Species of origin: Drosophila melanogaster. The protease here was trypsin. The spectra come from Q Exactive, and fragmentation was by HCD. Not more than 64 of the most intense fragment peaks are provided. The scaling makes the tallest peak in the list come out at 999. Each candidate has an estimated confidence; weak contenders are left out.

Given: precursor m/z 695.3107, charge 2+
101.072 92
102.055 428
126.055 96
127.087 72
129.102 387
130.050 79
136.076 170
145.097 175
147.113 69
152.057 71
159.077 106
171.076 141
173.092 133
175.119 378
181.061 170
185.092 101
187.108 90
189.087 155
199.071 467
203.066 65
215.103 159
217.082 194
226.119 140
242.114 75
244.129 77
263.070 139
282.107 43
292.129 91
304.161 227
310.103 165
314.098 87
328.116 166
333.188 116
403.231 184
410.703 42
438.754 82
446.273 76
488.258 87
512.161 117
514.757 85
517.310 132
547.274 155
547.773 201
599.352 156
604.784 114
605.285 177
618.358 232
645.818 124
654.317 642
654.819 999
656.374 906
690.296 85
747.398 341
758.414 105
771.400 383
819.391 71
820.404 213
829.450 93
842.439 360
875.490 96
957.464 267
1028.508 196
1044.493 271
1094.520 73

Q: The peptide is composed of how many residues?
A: Length: 13 residues.

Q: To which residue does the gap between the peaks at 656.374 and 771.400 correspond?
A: Measured gap 115.026 versus residue mass 115.027: a match to aspartate (D).

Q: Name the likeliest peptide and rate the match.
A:
#1 ESESDADGPVVER, 0.99

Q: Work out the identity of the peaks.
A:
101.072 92 unknown
102.055 428 a1
126.055 96 unknown
127.087 72 unknown
129.102 387 unknown
130.050 79 unknown
136.076 170 unknown
145.097 175 unknown
147.113 69 unknown
152.057 71 unknown
159.077 106 unknown
171.076 141 unknown
173.092 133 unknown
175.119 378 y1
181.061 170 unknown
185.092 101 unknown
187.108 90 unknown
189.087 155 a2
199.071 467 b2-H2O
203.066 65 unknown
215.103 159 unknown
217.082 194 b2
226.119 140 unknown
242.114 75 unknown
244.129 77 unknown
263.070 139 unknown
282.107 43 unknown
292.129 91 unknown
304.161 227 y2
310.103 165 unknown
314.098 87 unknown
328.116 166 b3-H2O
333.188 116 unknown
403.231 184 y3
410.703 42 unknown
438.754 82 unknown
446.273 76 unknown
488.258 87 unknown
512.161 117 unknown
514.757 85 unknown
517.310 132 unknown
547.274 155 unknown
547.773 201 unknown
599.352 156 y5
604.784 114 unknown
605.285 177 unknown
618.358 232 unknown
645.818 124 unknown
654.317 642 unknown
654.819 999 unknown
656.374 906 y6
690.296 85 unknown
747.398 341 unknown
758.414 105 unknown
771.400 383 y7
819.391 71 unknown
820.404 213 unknown
829.450 93 unknown
842.439 360 y8
875.490 96 unknown
957.464 267 y9
1028.508 196 unknown
1044.493 271 y10
1094.520 73 unknown

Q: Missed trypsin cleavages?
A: No, none.